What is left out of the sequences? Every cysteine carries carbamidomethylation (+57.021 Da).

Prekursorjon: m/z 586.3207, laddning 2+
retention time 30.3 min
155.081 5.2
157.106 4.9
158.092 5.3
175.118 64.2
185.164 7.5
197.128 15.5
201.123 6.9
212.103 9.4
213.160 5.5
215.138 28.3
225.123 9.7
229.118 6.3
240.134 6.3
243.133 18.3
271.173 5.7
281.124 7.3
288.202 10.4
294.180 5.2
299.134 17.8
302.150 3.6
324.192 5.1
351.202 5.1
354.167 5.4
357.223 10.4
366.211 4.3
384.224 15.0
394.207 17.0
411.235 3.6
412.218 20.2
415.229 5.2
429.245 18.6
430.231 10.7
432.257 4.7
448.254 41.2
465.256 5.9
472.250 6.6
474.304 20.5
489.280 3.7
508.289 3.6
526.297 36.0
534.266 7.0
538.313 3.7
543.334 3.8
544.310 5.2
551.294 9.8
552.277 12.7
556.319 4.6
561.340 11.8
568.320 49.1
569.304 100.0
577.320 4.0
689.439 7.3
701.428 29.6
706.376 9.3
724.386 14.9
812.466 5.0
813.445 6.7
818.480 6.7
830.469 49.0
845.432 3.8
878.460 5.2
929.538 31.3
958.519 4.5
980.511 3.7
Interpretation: (-17.03)-QLEEKLPGFK, probability 0.99
PTMs: cyclisation to pyroglutamate on the N-terminus
Formula: C55H86N12O16
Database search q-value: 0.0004
Source protein: GDSL esterase/lipase 2-like (LOC104218925, A0A1U7W0N0)
Precursor neutral mass: 1170.627 Da
Stretches of unproven order: Q1-L2, F9-K10
Explained peaks:
  197.128 a2
  225.123 b2
  294.180 y2
  351.202 y3
  354.167 b3
  448.254 y4
  465.256 y8-H2O²⁺
  544.310 y5-NH3
  561.340 y5
  577.320 p-H2O²⁺
  689.439 y6
  706.376 b6-H2O
  724.386 b6
  818.480 y7
  878.460 b8

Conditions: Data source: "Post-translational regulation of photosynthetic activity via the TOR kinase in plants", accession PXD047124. Sample organism: Nicotiana benthamiana. The sample: material: leaf; treatment: AZD-8055 (TOR inhibitor); dose: 10 µM. The sample was digested using trypsin. The mass spectrometer used was Q Exactive, with HCD as the fragmentation method.